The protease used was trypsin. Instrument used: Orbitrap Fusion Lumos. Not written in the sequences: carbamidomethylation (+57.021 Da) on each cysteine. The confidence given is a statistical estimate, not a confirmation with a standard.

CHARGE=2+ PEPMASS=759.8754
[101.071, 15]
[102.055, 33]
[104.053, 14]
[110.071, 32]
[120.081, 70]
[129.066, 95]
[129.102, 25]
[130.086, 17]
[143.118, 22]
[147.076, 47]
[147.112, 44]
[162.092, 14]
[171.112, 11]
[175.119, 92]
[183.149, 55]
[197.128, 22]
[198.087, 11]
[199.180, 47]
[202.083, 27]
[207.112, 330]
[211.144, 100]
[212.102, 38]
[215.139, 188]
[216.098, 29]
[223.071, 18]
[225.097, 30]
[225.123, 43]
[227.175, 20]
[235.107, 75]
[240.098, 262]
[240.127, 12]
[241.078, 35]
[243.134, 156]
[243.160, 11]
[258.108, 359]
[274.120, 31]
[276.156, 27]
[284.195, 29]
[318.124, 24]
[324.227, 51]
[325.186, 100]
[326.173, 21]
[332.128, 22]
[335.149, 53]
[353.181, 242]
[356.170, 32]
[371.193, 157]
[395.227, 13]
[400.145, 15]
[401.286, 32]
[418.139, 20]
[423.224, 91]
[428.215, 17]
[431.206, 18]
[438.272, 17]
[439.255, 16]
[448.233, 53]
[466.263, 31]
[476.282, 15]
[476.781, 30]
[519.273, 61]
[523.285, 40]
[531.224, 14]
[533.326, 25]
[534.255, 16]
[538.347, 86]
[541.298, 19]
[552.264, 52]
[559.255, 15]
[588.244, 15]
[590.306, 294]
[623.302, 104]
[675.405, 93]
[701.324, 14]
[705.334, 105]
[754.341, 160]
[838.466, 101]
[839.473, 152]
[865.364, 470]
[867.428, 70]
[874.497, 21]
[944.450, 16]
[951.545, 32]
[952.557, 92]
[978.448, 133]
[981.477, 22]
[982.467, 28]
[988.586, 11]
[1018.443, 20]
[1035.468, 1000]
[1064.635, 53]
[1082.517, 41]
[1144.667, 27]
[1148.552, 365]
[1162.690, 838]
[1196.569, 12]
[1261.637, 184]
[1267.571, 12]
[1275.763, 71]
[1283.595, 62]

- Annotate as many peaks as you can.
  101.07 Imm-Q, 102.06 a1, 143.12 LG-CO internal, 171.11 LG internal, 175.12 y1, 199.18 LL-CO internal, 227.18 LL internal, 240.10 b2-H2O, 258.11 b2, 274.12 IC internal, 284.20 LLG internal, 318.12 y2-NH3, 335.15 y2, 353.18 b3-H2O, 371.19 b3, 418.14 CDAA internal, 431.21 y3-NH3, 448.23 y3, 466.26 b4-H2O, 519.27 y4, 523.29 b5-H2O, 541.30 b5, 590.31 y5, 705.33 y6, 865.36 y7, 978.45 y8, 982.47 b9-H2O, 1018.44 y9-NH3, 1035.47 y9, 1148.55 y10, 1261.64 y11

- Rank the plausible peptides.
  1) EQLLGICDAALCR | confident

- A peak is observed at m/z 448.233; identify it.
  The m/z 448.233 peak is y3, meaning the last 3 residues (LCR), charge 1+.